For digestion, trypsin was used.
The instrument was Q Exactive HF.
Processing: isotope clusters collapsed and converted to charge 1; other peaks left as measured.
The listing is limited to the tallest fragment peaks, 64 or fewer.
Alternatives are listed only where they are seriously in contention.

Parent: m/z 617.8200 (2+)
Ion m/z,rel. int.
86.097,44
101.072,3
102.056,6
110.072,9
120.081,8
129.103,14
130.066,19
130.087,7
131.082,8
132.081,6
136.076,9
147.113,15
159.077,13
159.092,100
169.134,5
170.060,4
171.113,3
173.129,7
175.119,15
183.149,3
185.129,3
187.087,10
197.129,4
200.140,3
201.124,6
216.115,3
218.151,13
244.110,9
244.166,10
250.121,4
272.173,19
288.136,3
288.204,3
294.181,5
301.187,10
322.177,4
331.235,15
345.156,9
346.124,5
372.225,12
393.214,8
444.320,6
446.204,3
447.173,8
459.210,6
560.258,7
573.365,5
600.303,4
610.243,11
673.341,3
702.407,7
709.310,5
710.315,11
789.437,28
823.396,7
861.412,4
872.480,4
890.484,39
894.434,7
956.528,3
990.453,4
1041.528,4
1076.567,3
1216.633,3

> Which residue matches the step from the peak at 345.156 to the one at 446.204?
Difference 101.048, in line with threonine (T) (residue mass 101.048).

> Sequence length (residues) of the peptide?
It has 11 residues.

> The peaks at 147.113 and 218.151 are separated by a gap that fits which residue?
That is a gap of 71.038, so it matches alanine (A) (residue mass 71.037).

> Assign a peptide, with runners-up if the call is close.
TGWTSEEILAK 99%

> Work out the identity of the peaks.
m/z 86.097: imm(L/I)
m/z 102.056: imm(E)
m/z 129.103: y1-H2O
m/z 130.087: y1-NH3
m/z 131.082: a2
m/z 147.113: y1
m/z 159.077: b2
m/z 159.092: imm(W)
m/z 185.129: int(LA)
m/z 200.140: y2-H2O
m/z 201.124: y2-NH3
m/z 216.115: int(GW-CO)
m/z 218.151: y2
m/z 244.110: int(GW)
m/z 288.136: int(WT)
m/z 331.235: y3
m/z 345.156: b3
m/z 346.124: int(SEE)
m/z 444.320: y4
m/z 446.204: b4
m/z 447.173: int(TSEE)
m/z 459.210: int(SEEI)
m/z 573.365: y5
m/z 702.407: y6
m/z 789.437: y7
m/z 872.480: y8-H2O
m/z 890.484: y8
m/z 1076.567: y9

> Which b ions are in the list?
b2, b3 and b4.

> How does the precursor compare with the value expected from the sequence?
The error is +1.1 ppm, given a calculated m/z of 617.8193.

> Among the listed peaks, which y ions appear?
y1, y2, y3, y4, y5, y6, y7, y8 and y9.

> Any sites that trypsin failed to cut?
No missed cleavages.